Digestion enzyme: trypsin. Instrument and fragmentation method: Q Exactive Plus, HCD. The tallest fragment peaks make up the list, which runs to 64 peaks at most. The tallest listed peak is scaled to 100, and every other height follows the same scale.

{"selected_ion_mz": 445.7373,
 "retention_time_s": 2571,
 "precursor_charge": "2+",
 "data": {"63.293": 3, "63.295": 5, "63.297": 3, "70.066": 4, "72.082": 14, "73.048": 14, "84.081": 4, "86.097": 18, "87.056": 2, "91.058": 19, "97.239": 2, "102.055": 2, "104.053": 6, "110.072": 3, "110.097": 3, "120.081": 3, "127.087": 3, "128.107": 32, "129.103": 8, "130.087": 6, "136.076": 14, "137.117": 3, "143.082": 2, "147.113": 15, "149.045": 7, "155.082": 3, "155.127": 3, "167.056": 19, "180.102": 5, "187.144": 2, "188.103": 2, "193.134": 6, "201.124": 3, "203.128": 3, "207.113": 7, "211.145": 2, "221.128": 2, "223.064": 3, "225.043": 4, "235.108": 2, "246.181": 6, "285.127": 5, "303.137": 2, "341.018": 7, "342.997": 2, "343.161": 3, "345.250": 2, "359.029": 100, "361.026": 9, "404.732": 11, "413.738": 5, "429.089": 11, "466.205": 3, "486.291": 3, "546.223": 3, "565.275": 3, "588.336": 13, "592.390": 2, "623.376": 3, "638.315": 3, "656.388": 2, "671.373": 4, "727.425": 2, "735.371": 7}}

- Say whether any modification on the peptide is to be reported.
  Yes. Modification(s): acetylation on the N-terminus and oxidation on M2.

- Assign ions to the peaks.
    72.08 Imm-V
  84.08 Imm-K-17
  86.10 Imm-L/I
  87.06 Imm-N
  102.06 Imm-E
  104.05 Imm-M
  128.11 a(1)
  129.10 y(1)-18
  130.09 y(1)-17
  147.11 y(1)
  246.18 y(2)
  285.13 b(2)-18
  303.14 b(2)
  343.16 NEV internal
  345.25 y(3)
  413.74 precursor-64^2
  546.22 b(4)
  588.34 y(5)
  671.37 y(6)-64
  735.37 y(6)

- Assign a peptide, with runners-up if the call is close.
  1) [+42.0106]-LM[+15.9949]NEVVK: 0.90

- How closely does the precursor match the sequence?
  Calc. m/z 445.7362, error +2.4 ppm.

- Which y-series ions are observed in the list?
  y1, y2, y3, y5 and y6.